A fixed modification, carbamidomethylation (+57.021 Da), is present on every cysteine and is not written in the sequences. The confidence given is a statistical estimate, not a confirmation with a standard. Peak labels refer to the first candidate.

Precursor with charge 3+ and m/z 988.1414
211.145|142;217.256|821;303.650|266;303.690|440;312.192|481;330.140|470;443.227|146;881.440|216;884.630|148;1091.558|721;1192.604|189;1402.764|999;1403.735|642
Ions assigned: 211.15 -> int. PL | 312.19 -> int. PLT | 330.14 -> b3 | 443.23 -> b4 | 881.44 -> y6 | 1091.56 -> y8 | 1192.60 -> y9 | 1402.76 -> y11
Suggested sequence: SNQIEEDSELDNSVPLTPISQWFWK
Confidence: 0.90
Next best: none
Formula: C133H196N32O45
Mass error: -0.3 ppm
Share of listed intensity explained: 59%
Cleavages seen: 6 of 24
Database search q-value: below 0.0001
Taxon: Streptococcus mutans
Measured neutral mass: 2961.402 Da

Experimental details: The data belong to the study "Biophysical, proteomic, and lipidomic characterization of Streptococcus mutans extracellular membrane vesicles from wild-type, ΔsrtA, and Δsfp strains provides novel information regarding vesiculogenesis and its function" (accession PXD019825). Source organism: Streptococcus mutans serotype C. Sample details: material: cytoplasmic membrane; medium: Terleckyj defined medium; genotype: wild type. The enzyme used for digestion was trypsin. Instrument = Q Exactive HF.